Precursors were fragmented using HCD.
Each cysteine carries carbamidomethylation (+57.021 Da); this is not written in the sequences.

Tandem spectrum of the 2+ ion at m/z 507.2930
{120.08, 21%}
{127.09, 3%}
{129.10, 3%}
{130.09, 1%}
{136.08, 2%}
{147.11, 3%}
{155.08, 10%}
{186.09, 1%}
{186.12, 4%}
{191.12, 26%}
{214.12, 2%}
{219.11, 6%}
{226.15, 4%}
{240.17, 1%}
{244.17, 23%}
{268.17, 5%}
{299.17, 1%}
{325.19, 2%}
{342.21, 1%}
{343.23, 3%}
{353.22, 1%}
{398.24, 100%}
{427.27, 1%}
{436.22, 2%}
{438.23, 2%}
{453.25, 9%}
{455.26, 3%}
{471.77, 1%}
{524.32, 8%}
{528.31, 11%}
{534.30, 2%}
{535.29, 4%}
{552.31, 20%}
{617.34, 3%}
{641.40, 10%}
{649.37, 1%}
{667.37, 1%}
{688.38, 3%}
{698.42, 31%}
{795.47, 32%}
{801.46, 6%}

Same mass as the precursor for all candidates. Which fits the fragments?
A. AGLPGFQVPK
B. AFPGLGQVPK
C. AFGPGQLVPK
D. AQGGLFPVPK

Answer: B
How many b and y ions does each candidate match? 4 for A, 10 for B, 8 for C and 4 for D.

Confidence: 0.99
Fragment ions:
immonium F	120.08
internal PG-CO	127.09
y1-H2O	129.10
y1-NH3	130.09
y1	147.11
internal PG	155.08
internal GQ	186.09
a2	191.12
b2	219.11
y2-H2O	226.15
y2	244.17
internal PGL	268.17
internal LGQ	299.17
internal QVP	325.19
y3	343.23
y8²⁺	398.24
internal PGLGQ	453.25
y9²⁺	471.77
y5	528.31
internal PGLGQV	552.31
y6	641.40
y7	698.42
y8	795.47